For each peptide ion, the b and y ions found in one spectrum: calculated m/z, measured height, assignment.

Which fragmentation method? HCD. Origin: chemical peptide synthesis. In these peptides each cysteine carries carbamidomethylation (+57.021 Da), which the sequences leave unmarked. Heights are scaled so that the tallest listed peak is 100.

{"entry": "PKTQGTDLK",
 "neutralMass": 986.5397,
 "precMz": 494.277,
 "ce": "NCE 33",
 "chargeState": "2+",
 "peaks": [[147.11,56,"y1"],[226.15,61,"b2"],[260.20,100,"y2"],[327.20,12,"b3"],[364.68,5,"b7++"],[375.22,10,"y3"],[445.75,20,"y8++"],[455.26,4,"b4"],[476.27,11,"y4"],[512.28,2,"b5"],[533.29,28,"y5"],[661.35,14,"y6"],[728.36,36,"b7"],[762.40,98,"y7"],[841.44,6,"b8"],[890.49,26,"y8"]]}

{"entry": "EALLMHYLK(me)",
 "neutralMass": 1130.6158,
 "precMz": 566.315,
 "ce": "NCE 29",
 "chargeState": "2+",
 "peaks": [[161.13,13,"y1"],[201.09,40,"b2"],[274.21,10,"y2"],[287.67,3,"y4++"],[314.17,32,"b3"],[353.19,11,"y5++"],[409.73,21,"y6++"],[427.26,9,"b4"],[437.28,21,"y3"],[466.28,43,"y7++"],[501.79,19,"y8++"],[574.33,54,"y4"],[695.35,4,"b6"],[705.38,100,"y5"],[818.46,77,"y6"],[858.42,3,"b7"],[931.54,38,"y7"],[971.50,4,"b8"],[1002.58,5,"y8"]]}

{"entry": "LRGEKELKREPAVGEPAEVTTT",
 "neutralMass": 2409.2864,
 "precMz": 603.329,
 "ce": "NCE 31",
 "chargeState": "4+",
 "peaks": [[120.07,14,"y1"],[221.11,27,"y2"],[322.16,5,"y3"],[357.20,1,"b6++"],[413.74,1,"b7++"],[456.26,2,"b4"],[469.94,4,"b12+++"],[502.96,12,"b13+++"],[521.97,6,"b14+++"],[564.98,50,"b15+++"],[584.35,1,"b5"],[597.34,17,"b16+++"],[620.36,3,"b10++"],[621.01,39,"b17+++"],[664.03,100,"b18+++"],[697.05,22,"b19+++"],[704.41,7,"b12++"],[713.39,2,"b6"],[730.73,12,"b20+++"],[753.94,11,"b13++"],[782.45,7,"b14++"],[846.97,45,"b15++"],[931.02,9,"b17++"],[995.54,22,"b18++"],[1045.07,2,"b19++"]]}

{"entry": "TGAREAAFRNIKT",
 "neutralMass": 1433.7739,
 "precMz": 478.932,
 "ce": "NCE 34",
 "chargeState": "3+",
 "peaks": [[120.07,43,"y1"],[159.08,7,"b2"],[230.11,1,"b3"],[248.16,6,"y2"],[258.13,1,"b5++"],[293.65,1,"b6++"],[386.21,4,"b4"],[480.75,31,"b9++"],[515.26,7,"b5"],[537.78,100,"b10++"],[586.29,9,"b6"],[594.32,37,"b11++"],[603.34,28,"y10++"],[638.86,2,"y11++"],[657.33,8,"b7"],[658.37,87,"b12++"],[667.37,29,"y12++"],[778.46,2,"y6"],[804.40,2,"b8"]]}